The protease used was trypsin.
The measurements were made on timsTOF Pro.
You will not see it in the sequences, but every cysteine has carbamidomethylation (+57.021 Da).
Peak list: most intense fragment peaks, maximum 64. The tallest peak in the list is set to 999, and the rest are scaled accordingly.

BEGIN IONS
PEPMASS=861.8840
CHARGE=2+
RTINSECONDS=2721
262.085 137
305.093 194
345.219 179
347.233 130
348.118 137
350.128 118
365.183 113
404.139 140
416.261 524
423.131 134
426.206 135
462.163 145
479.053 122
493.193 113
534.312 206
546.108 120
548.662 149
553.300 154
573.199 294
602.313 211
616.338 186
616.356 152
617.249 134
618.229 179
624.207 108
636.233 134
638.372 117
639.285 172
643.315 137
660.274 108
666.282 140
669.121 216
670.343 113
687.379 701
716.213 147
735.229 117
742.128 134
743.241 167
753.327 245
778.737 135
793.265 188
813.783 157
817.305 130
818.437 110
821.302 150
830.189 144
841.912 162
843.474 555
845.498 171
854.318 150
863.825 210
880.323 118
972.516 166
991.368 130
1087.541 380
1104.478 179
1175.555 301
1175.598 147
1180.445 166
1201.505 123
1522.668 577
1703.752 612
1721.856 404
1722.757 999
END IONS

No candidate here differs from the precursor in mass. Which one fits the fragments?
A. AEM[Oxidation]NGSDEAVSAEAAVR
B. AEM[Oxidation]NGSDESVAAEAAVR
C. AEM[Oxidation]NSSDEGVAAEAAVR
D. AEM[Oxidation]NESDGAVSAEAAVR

Final answer: C, AEM[Oxidation]NSSDEGVAAEAAVR. Per candidate, the matched b and y ions number 6 for A, 7 for B, 11 for C and 7 for D.

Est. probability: 99%
Matched peaks: 345.219 y3, 348.118 b3, 404.139 internal NSSD, 416.261 y4, 462.163 b4, 616.338 y6, 618.229 b6-18, 636.233 b6, 670.343 y7-17, 687.379 y7, 753.327 y15-17^2, 843.474 y9, 972.516 y10, 1087.541 y11, 1522.668 y15, 1722.757 parent